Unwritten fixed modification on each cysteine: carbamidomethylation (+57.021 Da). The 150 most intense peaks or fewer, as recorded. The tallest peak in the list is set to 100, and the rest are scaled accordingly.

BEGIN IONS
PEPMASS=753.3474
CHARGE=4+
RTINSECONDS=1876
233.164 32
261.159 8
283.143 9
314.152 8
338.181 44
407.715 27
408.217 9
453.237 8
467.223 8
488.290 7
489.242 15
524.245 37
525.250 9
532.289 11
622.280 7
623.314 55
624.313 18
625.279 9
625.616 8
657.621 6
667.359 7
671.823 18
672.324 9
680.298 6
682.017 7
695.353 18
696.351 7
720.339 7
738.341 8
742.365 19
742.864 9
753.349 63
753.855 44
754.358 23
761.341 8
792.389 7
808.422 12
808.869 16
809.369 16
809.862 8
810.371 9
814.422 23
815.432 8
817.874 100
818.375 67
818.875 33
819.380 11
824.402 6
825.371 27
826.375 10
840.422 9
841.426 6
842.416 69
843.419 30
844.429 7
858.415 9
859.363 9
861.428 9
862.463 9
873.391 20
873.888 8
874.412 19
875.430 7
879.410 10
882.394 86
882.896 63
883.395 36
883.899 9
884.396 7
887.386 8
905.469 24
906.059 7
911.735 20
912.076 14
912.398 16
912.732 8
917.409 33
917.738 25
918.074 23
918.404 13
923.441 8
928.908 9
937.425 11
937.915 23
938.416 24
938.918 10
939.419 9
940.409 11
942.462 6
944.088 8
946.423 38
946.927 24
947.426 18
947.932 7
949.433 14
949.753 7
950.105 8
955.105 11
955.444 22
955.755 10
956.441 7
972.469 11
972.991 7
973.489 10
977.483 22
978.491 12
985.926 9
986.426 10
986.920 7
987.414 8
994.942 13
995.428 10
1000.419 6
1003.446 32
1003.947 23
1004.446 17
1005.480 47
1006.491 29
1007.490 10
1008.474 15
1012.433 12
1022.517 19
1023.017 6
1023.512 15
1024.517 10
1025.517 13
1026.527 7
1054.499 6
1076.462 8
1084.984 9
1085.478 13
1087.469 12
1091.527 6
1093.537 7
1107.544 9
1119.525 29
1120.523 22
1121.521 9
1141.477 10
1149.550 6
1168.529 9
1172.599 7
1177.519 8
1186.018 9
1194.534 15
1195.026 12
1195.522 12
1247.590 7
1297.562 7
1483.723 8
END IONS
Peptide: FLDRYFYNQEEYVRFDSDVGEYR
Confidence: 0.99
PTMs: none
Formula: C138H188N34O43
Monoisotopic mass: 3009.3570 Da
Precursor error: +1.2 ppm
Intensity explained: 68%
Precursor neutral mass: 3009.360 Da
Order not fixed by the main ion series: D3-R4, E11-Y12, V13-R14, Y22-R23
Identified fragments: 233.16 -> a2, 261.16 -> b2, 338.18 -> y2, 467.22 -> y3, 524.25 -> y4, 525.25 -> y4 iso1, 532.29 -> b4, 623.31 -> y5, 624.31 -> y5 iso1, 667.36 -> a5, 671.82 -> y11^2+, 672.32 -> y11^2+ iso1, 680.30 -> b10-NH3^2+, 695.35 -> b5, 696.35 -> b5 iso1, 738.34 -> y6, 753.35 -> parent^4+, 808.87 -> y13-H2O^2+, 809.37 -> y13-H2O^2+ iso1, 814.42 -> a6, 815.43 -> a6 iso1, 817.87 -> y13^2+, 818.38 -> y13^2+ iso1, 818.88 -> y13^2+ iso2, 819.38 -> y13^2+ iso3, 824.40 -> b6-H2O, 825.37 -> y7, 826.38 -> y7 iso1, 842.42 -> b6, 843.42 -> b6 iso1, 844.43 -> b6 iso2, 873.39 -> y14-H2O^2+, 873.89 -> y14-H2O^2+ iso1, 882.39 -> y14^2+, 882.90 -> y14^2+ iso1, 883.40 -> y14^2+ iso2, 883.90 -> y14^2+ iso3, 917.41 -> y21^3+, 917.74 -> y21^3+ iso1, 918.07 -> y21^3+ iso2, 918.40 -> y21^3+ iso3, 937.43 -> y15-H2O^2+, 937.92 -> y15-NH3^2+, 938.42 -> y15-NH3^2+ iso1, 938.92 -> y15-NH3^2+ iso2, 939.42 -> y15-NH3^2+ iso3, 940.41 -> y8, 946.42 -> y15^2+, 946.93 -> y15^2+ iso1, 947.43 -> y15^2+ iso2, 947.93 -> y15^2+ iso3, 955.11 -> y22^3+, 955.44 -> y22^3+ iso1, 977.48 -> a7, 978.49 -> a7 iso1, 994.94 -> y16-NH3^2+, 1003.45 -> y16^2+, 1003.95 -> y16^2+ iso1, 1004.45 -> y16^2+ iso2, 1005.48 -> b7, 1006.49 -> b7 iso1, 1007.49 -> b7 iso2, 1076.46 -> y17-NH3^2+, 1084.98 -> y17^2+, 1085.48 -> y17^2+ iso1, 1087.47 -> y9, 1091.53 -> a8, 1119.53 -> b8, 1120.52 -> b8 iso1, 1121.52 -> b8 iso2, 1186.02 -> b18-NH3^2+, 1194.53 -> b18^2+, 1195.03 -> b18^2+ iso1, 1195.52 -> b18^2+ iso2, 1247.59 -> b9

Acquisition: Species: Homo sapiens. Sample details: material: extracellular vesicles from monocyte-derived macrophages. The peptide ions were fragmented by HCD.